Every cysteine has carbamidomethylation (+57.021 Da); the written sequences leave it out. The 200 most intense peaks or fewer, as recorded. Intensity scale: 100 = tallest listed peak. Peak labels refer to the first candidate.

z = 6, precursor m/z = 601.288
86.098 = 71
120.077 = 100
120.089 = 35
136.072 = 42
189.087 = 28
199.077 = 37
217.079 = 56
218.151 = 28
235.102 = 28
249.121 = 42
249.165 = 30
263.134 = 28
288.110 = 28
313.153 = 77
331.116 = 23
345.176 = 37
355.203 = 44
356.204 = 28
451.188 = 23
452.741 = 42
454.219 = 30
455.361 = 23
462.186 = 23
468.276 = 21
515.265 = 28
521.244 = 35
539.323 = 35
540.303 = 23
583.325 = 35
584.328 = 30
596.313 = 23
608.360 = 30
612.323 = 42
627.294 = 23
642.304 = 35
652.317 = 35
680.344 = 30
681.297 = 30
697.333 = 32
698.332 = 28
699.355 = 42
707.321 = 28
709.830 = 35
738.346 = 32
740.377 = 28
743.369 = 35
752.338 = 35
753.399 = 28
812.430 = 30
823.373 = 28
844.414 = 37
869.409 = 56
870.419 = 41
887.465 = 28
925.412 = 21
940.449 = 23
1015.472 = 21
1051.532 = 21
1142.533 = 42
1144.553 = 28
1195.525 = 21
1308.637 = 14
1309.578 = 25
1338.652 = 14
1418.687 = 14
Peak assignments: y2 +AK = 218.15 | y3 +H = 355.20 | y5 +AI = 539.32 | y6 +C = 699.36 | y7 +L = 812.43 | y10 +DTN = 1142.53 | y12 +FE = 1418.69 | y12++ = 709.83 | y15++ +VGL = 844.41 | y11-H2O++ = 627.29 | b11-CH4SO = 1144.55 | imm L/I = 86.10 | imm F = 120.08 | imm Y = 136.07
Peptide: FQSSAVM[+15.9949]ALQEACEAYLVGLFEDTNLCAIHAK (probable, 90%)
Chemical formula: C157H244N40O51S3
Bond coverage: 8 of 31
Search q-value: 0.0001
Precursor neutral mass: 3601.684 Da
Order not fixed by the main ion series: F1-L17, V18-L20, F21-E22, D23-N25, A28-I29, A31-K32

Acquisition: Organism of origin: Homo sapiens. Deep proteome profiling of a human induced pluripotent stem cell line by single-shot LC-MS/MS on a two-meter monolithic silica C18 capillary column without prefractionation. there are no experimental groups. Sample conditions: strain: 414C2 induced pluripotent stem cell line; material: cells. Enzymatic digestion was performed using trypsin. The mass spectrometer used for acquisition was TripleTOF 5600.